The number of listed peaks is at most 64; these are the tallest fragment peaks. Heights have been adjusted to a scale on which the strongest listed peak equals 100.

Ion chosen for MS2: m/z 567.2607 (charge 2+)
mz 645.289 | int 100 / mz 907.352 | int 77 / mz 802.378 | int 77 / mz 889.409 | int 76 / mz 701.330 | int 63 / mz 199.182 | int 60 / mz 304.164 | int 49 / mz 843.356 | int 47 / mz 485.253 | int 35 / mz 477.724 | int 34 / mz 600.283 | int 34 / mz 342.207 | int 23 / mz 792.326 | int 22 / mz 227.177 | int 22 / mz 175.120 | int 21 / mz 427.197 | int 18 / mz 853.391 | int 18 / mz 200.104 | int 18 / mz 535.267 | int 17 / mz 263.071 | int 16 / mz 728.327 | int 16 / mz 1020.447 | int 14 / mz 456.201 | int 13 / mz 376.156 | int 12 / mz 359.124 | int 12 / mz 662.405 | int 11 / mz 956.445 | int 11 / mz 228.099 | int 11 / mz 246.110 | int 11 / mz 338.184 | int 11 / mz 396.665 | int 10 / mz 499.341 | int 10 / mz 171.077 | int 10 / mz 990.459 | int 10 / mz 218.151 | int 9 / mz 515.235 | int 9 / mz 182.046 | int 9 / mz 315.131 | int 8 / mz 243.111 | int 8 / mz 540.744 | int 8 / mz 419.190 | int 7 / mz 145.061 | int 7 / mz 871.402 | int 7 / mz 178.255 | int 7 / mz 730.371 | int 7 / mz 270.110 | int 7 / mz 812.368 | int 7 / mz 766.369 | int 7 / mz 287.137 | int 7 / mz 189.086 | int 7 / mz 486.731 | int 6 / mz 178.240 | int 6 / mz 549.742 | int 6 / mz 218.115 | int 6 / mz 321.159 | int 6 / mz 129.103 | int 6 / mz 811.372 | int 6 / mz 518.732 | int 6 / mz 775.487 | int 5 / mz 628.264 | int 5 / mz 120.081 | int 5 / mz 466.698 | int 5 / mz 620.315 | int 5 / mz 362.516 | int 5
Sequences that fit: {"LLDM[Oxidation]PEDER": "high"}
PTMs: oxidation on M4
Formula: C46H76N12O19S
Calculated mass: 1132.5070 Da
Precursor mass error: -0.2 ppm
Bonds covered: 7 of 8
From protein: Obg-like ATPase 1 (ola-1, P91917)
Residues: 268-276
Protein's organism: Caenorhabditis elegans
Order not shown by the fragments: P5-E6
Peak assignments: 175.120 y1, 199.182 a2, 227.177 b2, 287.137 y2-NH3, 304.164 y2, 342.207 b3, 376.156 internal LDM[Oxidation], 396.665 y6(2+), 419.190 y3, 535.267 precursor-CH4SO(2+), 628.264 y5-NH3, 645.289 y5, 728.327 y6-CH4SO, 766.369 b7-CH4SO, 792.326 y6, 843.356 y7-CH4SO, 907.352 y7, 956.445 y8-CH4SO, 1020.447 y8
Further peaks fit a co-eluting peptide: SGTSTTDFYR, charge 2, m/z 567.76; its peaks: 145.061 b2, 246.110 b3, 338.184 y2, 485.253 y3, 600.283 y4, 701.330 y5, 802.378 y6, 889.409 y7, 990.459 y8

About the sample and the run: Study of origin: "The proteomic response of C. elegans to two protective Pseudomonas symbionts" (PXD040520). The material is from Caenorhabditis elegans. Recorded for this sample: material: whole body; genotype: wild type; treatment: Pseudomonas lurida MYb11; time: 12 h post L4 (young adult); medium: peptone-free medium plates. Proteins were cut into peptides with trypsin. For these measurements the instrument was Orbitrap Fusion Lumos and fragmentation was done by HCD.